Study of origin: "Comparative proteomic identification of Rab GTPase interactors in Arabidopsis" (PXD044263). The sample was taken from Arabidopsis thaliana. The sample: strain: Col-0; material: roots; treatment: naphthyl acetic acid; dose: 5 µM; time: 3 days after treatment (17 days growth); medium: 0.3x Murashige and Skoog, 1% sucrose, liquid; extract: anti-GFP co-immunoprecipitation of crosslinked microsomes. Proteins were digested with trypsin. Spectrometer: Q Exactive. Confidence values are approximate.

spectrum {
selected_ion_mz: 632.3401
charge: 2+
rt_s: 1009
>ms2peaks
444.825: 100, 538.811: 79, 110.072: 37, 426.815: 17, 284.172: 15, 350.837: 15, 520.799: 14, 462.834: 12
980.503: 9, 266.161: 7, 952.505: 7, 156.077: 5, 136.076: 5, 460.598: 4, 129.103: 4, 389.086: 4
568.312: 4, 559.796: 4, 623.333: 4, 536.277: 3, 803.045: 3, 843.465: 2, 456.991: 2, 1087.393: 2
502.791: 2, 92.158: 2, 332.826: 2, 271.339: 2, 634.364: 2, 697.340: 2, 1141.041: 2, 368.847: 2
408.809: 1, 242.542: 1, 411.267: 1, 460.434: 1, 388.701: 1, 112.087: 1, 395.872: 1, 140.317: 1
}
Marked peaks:
ion	m/z
y2	284.172
b5	568.312
b8	980.503
y1-H2O	129.103
y2-H2O	266.161
a8	952.505
precursor-H2O^2	623.333
immonium H	110.072
immonium R-NH3	112.087
Sequences that fit:
#1 EKRPGFQHHK, toss-up, 60%